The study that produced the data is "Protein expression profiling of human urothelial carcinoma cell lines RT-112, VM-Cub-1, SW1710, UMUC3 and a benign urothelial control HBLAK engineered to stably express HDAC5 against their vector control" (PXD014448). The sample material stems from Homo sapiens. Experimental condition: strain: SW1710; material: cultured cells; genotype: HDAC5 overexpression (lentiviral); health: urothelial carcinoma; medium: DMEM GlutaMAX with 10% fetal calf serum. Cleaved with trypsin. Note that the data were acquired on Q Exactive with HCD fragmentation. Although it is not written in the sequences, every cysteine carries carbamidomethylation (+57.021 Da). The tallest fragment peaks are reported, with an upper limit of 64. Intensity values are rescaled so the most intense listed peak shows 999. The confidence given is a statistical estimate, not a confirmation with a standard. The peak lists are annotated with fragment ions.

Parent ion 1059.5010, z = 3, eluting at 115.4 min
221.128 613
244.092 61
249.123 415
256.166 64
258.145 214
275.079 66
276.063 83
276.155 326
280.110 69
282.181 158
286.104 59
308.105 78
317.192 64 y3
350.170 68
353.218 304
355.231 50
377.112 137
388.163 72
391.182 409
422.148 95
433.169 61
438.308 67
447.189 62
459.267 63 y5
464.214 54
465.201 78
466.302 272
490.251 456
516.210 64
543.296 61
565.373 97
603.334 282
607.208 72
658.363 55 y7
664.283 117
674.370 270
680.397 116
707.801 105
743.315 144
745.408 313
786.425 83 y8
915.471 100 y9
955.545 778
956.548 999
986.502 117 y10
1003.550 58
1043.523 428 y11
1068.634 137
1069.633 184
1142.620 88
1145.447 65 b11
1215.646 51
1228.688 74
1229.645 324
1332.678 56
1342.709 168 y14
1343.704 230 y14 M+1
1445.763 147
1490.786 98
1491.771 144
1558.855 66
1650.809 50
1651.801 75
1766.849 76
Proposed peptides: {"EAQAGETEEAETVSAM[+15.9949]ALLSVGAEQAQAAAAR": 0.90}
PTMs: oxidation on M16
Calculated mass: 3175.4939 Da
Precursor error: -4.0 ppm
Explained intensity: 13%
From protein: Histone deacetylase 5 (HDAC5, Q9UQL6)
Residues: 1074-1105
Taxon: Homo sapiens
Observed mass: 3175.481 Da